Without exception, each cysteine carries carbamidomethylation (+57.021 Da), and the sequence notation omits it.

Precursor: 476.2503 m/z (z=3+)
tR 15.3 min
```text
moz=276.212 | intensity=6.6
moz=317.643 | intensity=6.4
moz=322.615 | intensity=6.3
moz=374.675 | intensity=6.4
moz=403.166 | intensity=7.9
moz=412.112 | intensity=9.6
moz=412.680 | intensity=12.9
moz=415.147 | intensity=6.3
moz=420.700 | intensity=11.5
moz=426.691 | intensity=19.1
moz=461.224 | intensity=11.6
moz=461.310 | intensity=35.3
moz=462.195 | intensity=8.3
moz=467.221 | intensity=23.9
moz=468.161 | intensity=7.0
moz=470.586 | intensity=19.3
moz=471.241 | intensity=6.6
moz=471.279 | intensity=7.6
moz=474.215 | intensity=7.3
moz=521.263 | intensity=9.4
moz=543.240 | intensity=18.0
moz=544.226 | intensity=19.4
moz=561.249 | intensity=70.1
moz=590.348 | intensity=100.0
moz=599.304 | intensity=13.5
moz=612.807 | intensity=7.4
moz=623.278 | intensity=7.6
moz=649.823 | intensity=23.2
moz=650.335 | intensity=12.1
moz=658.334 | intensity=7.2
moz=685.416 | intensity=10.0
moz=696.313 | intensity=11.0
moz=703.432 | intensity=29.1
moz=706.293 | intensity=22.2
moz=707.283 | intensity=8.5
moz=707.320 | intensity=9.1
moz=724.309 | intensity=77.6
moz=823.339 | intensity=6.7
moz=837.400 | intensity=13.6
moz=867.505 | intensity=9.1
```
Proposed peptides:
#1 KTDESYLESVKK (confident, 99%)
Molecular formula: C62H103N15O23
Calculated monoisotopic mass: 1425.7351 Da
Precursor mass error: -4.2 ppm
Share of listed intensity explained: 65%
Cleavages seen: 7 of 11
Measured neutral mass: 1425.729 Da
Residues whose order the peaks leave open: D3-E4, S9-K12
Assignments:
```text
moz=276.212 | intensity=6.6 | id=?
moz=317.643 | intensity=6.4 | id=?
moz=322.615 | intensity=6.3 | id=?
moz=374.675 | intensity=6.4 | id=?
moz=403.166 | intensity=7.9 | id=?
moz=412.112 | intensity=9.6 | id=?
moz=412.680 | intensity=12.9 | id=?
moz=415.147 | intensity=6.3 | id=?
moz=420.700 | intensity=11.5 | id=?
moz=426.691 | intensity=19.1 | id=?
moz=461.224 | intensity=11.6 | id=?
moz=461.310 | intensity=35.3 | id=y_4
moz=462.195 | intensity=8.3 | id=?
moz=467.221 | intensity=23.9 | id=?
moz=468.161 | intensity=7.0 | id=?
moz=470.586 | intensity=19.3 | id=?
moz=471.241 | intensity=6.6 | id=?
moz=471.279 | intensity=7.6 | id=?
moz=474.215 | intensity=7.3 | id=b_4
moz=521.263 | intensity=9.4 | id=?
moz=543.240 | intensity=18.0 | id=b_5-H2O
moz=544.226 | intensity=19.4 | id=b_5-NH3
moz=561.249 | intensity=70.1 | id=b_5
moz=590.348 | intensity=100.0 | id=y_5
moz=599.304 | intensity=13.5 | id=y_10^2
moz=612.807 | intensity=7.4 | id=?
moz=623.278 | intensity=7.6 | id=?
moz=649.823 | intensity=23.2 | id=y_11^2
moz=650.335 | intensity=12.1 | id=?
moz=658.334 | intensity=7.2 | id=?
moz=685.416 | intensity=10.0 | id=y_6-H2O
moz=696.313 | intensity=11.0 | id=a_6
moz=703.432 | intensity=29.1 | id=y_6
moz=706.293 | intensity=22.2 | id=b_6-H2O
moz=707.283 | intensity=8.5 | id=b_6-NH3
moz=707.320 | intensity=9.1 | id=?
moz=724.309 | intensity=77.6 | id=b_6
moz=823.339 | intensity=6.7 | id=?
moz=837.400 | intensity=13.6 | id=b_7
moz=867.505 | intensity=9.1 | id=?
```

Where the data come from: The sample was sourced from Flavobacterium sp. F52. The enzyme used for digestion was trypsin. Analysis was carried out on Orbitrap Fusion.